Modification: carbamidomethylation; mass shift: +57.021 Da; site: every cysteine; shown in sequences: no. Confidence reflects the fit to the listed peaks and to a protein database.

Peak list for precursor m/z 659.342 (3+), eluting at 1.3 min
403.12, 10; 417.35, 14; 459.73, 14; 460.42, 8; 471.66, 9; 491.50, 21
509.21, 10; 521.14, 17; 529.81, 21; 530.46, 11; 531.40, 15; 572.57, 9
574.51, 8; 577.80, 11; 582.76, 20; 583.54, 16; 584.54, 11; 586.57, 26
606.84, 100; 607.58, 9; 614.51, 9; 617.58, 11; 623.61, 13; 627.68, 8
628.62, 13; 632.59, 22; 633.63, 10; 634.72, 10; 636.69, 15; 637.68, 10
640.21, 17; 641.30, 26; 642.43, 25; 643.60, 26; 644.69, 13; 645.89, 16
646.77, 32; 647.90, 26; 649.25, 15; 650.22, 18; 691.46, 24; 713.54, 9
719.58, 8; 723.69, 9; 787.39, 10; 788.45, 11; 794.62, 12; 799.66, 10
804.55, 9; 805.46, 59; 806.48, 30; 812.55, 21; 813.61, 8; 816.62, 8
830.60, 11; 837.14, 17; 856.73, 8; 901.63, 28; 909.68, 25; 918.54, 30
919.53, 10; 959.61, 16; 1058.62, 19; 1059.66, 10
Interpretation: EKLDNLVFVINCNLQ(deam)R - 75%; else EKLDNLVFVINCN(deam)LQR - 20%
Too few site-determining ions to place the modification firmly.
Fragment assignments for the leading candidate: y3 = 417.35 | b9^2+ = 529.81 | y4 = 531.40 | b10^2+ = 586.57 | y10^2+ = 632.59 | b11^2+ = 643.60 | y5 = 691.46 | b6 = 713.54 | b12^2+ = 723.69 | y6-H2O = 787.39 | y6-NH3 = 788.45 | y6 = 805.46 | y6 13C = 806.48 | b7 = 812.55 | b7 13C = 813.61 | b14^2+ = 837.14 | b15^2+ = 901.63 | y7 = 918.54 | y7 13C = 919.53 | b8 = 959.61 | b9 = 1058.62 | b9 13C = 1059.66

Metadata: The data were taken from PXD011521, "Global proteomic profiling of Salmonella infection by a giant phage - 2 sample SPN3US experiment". The study profiles the proteome of Salmonella enterica serovar Typhimurium cells infected with the giant phage SPN3US. It compares them with an uninfected culture at 20 minutes post infection. Each sample's gel lane was cut into six slices that were analysed separately. Proteins were subjected to digestion with trypsin. MS used: LTQ Orbitrap Velos. Fragment m/z values are accurate only to about 0.5.